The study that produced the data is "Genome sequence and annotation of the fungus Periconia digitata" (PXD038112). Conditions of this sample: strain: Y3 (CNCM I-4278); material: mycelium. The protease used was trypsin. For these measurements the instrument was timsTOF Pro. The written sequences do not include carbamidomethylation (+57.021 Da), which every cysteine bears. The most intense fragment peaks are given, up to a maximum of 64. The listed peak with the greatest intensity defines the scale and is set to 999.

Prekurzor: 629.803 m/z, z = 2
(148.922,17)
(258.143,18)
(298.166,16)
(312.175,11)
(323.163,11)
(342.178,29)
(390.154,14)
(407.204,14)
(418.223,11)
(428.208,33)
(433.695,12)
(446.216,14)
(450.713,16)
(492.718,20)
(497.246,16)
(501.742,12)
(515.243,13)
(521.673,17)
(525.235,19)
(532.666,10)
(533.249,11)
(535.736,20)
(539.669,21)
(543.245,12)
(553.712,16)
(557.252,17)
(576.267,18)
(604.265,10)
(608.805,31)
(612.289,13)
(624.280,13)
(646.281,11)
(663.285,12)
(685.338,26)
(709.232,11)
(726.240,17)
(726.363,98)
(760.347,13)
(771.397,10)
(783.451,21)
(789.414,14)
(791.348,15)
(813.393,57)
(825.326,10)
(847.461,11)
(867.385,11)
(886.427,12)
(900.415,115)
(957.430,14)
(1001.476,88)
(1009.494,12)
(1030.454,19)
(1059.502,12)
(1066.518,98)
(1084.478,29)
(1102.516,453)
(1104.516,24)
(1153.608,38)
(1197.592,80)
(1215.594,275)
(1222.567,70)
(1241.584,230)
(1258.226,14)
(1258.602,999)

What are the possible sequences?
#1 (+43.01)-ITTSSQTGQHR (confidence 90%)

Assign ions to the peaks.
* 258.143 = b2
* 312.175 = y2
* 407.204 = y7++
* 428.208 = b4-H2O
* 446.216 = b4
* 450.713 = y8++
* 492.718 = y9-NH3++
* 497.246 = y4
* 515.243 = b5-H2O
* 533.249 = b5
* 543.245 = y10-NH3++
* 726.363 = y6
* 813.393 = y7
* 900.415 = y8
* 1001.476 = y9
* 1084.478 = b10
* 1102.516 = y10
* 1258.602 = precursor

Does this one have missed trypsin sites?
No missed cleavages.

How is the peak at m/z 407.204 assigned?
mz=407.204; ion=y7++; description=the last 7 residues (SQTGQHR), charge 2+

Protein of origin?
Translation initiation factor 5A-like N-terminal domain-containing protein (PDIGIT_LOCUS13997, A0A9W4UTE0), residues 400 to 410.